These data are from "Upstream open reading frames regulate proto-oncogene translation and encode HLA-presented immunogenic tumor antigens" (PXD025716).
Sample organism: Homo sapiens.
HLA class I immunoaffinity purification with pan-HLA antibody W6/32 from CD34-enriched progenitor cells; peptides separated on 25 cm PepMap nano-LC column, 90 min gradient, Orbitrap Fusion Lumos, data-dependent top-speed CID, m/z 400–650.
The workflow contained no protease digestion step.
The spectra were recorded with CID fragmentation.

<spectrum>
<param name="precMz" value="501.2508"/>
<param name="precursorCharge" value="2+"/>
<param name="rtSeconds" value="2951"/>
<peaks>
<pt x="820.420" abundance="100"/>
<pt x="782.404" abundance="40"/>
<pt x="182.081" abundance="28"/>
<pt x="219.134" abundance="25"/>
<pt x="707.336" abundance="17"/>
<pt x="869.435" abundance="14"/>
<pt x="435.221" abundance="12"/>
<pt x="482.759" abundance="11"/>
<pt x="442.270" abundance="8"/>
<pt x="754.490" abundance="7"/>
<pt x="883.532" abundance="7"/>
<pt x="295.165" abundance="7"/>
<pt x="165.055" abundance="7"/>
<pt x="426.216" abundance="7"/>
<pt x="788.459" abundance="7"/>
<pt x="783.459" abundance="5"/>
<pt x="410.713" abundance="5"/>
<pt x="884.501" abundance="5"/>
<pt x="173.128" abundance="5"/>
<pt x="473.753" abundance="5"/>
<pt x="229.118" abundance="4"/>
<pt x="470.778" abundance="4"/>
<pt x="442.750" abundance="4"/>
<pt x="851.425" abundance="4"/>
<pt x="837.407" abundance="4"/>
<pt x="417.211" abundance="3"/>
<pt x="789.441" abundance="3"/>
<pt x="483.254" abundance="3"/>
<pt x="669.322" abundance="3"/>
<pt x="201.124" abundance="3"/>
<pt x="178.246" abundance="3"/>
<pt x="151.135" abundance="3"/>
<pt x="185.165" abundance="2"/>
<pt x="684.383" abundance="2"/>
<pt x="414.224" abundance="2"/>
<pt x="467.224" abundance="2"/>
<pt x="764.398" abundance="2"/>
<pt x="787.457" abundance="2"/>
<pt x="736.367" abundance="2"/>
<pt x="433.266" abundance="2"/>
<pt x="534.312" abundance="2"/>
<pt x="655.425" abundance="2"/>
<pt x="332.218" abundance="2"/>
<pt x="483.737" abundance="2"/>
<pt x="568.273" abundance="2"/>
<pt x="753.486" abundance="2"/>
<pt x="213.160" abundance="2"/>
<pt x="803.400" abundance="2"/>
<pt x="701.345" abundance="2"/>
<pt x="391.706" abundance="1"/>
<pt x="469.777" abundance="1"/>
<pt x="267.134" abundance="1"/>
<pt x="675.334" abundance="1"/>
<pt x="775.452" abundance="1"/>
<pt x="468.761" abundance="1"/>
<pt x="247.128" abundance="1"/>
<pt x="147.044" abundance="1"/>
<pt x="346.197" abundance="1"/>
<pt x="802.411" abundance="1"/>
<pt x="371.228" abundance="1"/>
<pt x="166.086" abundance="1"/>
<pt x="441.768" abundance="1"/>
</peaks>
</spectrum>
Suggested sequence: TPQGPPEIY 99%
Modified residues: none; Theoretical neutral mass: 1000.4866 Da; Precursor mass error: +0.5 ppm; Matched intensity: 38%; Source protein: Protein CDV3 homolog (CDV3, Q9UKY7); Taxon: Homo sapiens; Precursor neutral mass: 1000.487 Da
Interpreted peaks:
- y1, 182.081
- y2, 295.165
- y6, 675.334
- b7, 707.336
- b8-H2O, 802.411
- y7, 803.400
- b8, 820.420